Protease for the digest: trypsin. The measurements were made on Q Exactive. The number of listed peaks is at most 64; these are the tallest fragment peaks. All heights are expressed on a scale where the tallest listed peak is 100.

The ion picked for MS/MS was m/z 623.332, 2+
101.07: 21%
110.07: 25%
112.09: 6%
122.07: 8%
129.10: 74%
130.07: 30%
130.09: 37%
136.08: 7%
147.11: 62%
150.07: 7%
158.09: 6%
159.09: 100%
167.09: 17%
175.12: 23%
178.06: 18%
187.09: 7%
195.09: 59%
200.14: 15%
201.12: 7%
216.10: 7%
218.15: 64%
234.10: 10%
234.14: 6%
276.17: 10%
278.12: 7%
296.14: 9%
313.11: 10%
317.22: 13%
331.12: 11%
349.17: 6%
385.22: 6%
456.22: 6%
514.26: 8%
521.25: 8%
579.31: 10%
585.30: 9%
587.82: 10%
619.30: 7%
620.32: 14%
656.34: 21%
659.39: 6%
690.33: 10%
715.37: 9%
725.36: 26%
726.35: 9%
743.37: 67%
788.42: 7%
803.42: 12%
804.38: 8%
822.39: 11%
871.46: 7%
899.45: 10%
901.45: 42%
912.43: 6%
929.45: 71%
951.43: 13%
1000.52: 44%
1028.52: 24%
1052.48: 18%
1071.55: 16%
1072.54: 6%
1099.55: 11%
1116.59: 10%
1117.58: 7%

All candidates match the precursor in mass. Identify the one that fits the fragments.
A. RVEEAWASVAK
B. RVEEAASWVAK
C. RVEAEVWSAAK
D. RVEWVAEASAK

Option: B; peptide: RVEEAASWVAK.

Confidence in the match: confident, 99%
Ion assignments:
ion	m/z
immonium R-NH3	112.09
y1-H2O+	129.10
y1-NH3+	130.09
y1+	147.11
immonium W	159.09
y2-H2O+	200.14
y2-NH3+	201.12
y2+	218.15
y3+	317.22
b3+	385.22
b8-H2O++	456.22
b4+	514.26
b5+	585.30
b6+	656.34
b7-H2O+	725.36
b7+	743.37
a8+	901.45
b8-NH3+	912.43
b8+	929.45
a9+	1000.52
b9+	1028.52
y10-H2O+	1071.55
b10+	1099.55